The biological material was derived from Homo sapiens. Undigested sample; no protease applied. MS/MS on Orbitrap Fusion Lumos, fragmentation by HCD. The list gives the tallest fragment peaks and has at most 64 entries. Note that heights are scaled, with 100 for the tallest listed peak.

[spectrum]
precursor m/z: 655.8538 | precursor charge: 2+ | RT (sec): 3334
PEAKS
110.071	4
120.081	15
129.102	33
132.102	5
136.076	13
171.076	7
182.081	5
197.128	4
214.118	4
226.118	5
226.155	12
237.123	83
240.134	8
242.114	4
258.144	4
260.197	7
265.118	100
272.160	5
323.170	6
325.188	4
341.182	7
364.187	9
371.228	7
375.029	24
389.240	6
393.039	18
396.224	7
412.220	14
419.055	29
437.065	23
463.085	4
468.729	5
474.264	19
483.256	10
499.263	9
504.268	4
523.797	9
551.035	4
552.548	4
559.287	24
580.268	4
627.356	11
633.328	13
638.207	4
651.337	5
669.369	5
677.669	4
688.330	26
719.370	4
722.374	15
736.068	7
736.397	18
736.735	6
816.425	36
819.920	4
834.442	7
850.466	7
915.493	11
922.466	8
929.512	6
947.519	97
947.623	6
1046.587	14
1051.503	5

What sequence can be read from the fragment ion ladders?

Converting the precursor at m/z 655.8538 (2+) to neutral mass gives 1309.693 Da.

y ions, from the C-terminus, starting at water plus a proton (19.018):
y1 132.102: +113.084 = L/I
y2 260.197: +128.095 = K
y3 389.240: +129.043 = E
y4 504.268: +115.028 = D
y5 651.337: +147.069 = F
y6 722.374: +71.037 = A
y7 850.466: +128.092 = K
y8 947.519: +97.053 = P
y9 1046.587: +99.068 = V
Delta (MH+ - last y): 264.11 = a gap that may be T + Y (this step gives no order)

We read the b series from the N-terminus, starting from a proton (1.007):
b2 265.118: +264.111 = a gap that may be T + Y (this step gives no order)
b3 364.187: +99.069 = V
b ion 922.466: +558.279 = an unread stretch
b ion 1051.503: +129.037 = E
The last b ion falls 241.19 short of MH+ minus water, which corresponds to a gap that may be K + L/I (this step gives no order)

From these steps alone: [264.111 Da]VPKAFDEKL. L stands for leucine or isoleucine, which have the same mass.

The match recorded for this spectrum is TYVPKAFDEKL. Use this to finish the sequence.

Gap 264.111 -> TY (264.111)
Total: 1309.692 Da calculated, 1309.693 Da from the precursor.

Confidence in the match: firm, 99%
Marked peaks: 120.081: imm(F), 132.102: y1, 136.076: imm(Y), 197.128: internal-VP, 226.155: internal-PK, 237.123: a2, 240.134: internal-EK-H2O, 258.144: internal-EK, 260.197: y2, 265.118: b2, 364.187: b3, 371.228: y3-H2O, 389.240: y3, 474.264: y8++, 504.268: y4, 523.797: y9++, 559.287: internal-PKAFD, 633.328: y5-H2O, 651.337: y5, 688.330: internal-PKAFDE, 722.374: y6, 850.466: y7, 922.466: b8, 929.512: y8-H2O, 947.519: y8, 1046.587: y9, 1051.503: b9